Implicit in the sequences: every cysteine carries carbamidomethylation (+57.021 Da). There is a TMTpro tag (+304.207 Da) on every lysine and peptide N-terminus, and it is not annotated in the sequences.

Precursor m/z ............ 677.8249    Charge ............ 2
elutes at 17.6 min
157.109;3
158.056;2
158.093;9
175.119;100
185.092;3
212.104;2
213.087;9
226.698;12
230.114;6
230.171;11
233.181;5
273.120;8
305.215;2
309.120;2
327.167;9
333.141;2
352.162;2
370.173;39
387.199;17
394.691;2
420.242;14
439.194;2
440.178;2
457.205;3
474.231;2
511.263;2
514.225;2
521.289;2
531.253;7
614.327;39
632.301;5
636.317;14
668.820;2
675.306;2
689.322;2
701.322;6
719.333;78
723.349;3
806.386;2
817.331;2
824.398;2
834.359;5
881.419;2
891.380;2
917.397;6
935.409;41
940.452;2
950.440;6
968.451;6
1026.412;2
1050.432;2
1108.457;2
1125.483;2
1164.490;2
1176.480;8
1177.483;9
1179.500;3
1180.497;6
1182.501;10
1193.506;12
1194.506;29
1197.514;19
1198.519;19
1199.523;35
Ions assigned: 175.119 -> y(1) +R; 387.199 -> y(3) +PD; 474.231 -> y(4) +S; 531.253 -> y(5) +G; 632.301 -> y(6) +T; 719.333 -> y(7) +S; 834.359 -> y(8) +D; 935.409 -> y(9) +T; 420.242 -> b(1) +D; 521.289 -> b(2) +T; 636.317 -> b(3) +D; 723.349 -> b(4) +S; 824.398 -> b(5) +T; 881.419 -> b(6) +G; 968.451 -> b(7) +S; 157.109 -> y(1)-H2O; 158.093 -> y(1)-NH3; 273.120 -> y(2)-NH3; 370.173 -> y(3)-NH3; 457.205 -> y(4)-NH3; 514.225 -> y(5)-NH3; 701.322 -> y(7)-H2O; 817.331 -> y(8)-NH3; 917.397 -> y(9)-H2O; 806.386 -> b(5)-H2O; 950.440 -> b(7)-H2O; 940.452 -> a(7); 668.820 -> p-H2O(2+); 185.092 -> internal SP; 213.087 -> internal PD; 333.141 -> internal STGS; 305.215 -> cleaved tag
Best match: DTDSTGSPDR [99%]
Mods: only the fixed ones
Formula: C47[13C]7H88N14[15N]2O24
Monoisotopic mass: 1353.6333 Da
Precursor mass error: +1.4 ppm
Cleavages seen: 8 of 9
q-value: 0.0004
Taxon: Rattus norvegicus
Precursor neutral mass: 1353.635 Da

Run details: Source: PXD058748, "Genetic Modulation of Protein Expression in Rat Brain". The sample derives from Rattus norvegicus. Sample details: material: whole brain. Enzyme: trypsin. Note that the data were acquired on Orbitrap Fusion with HCD fragmentation.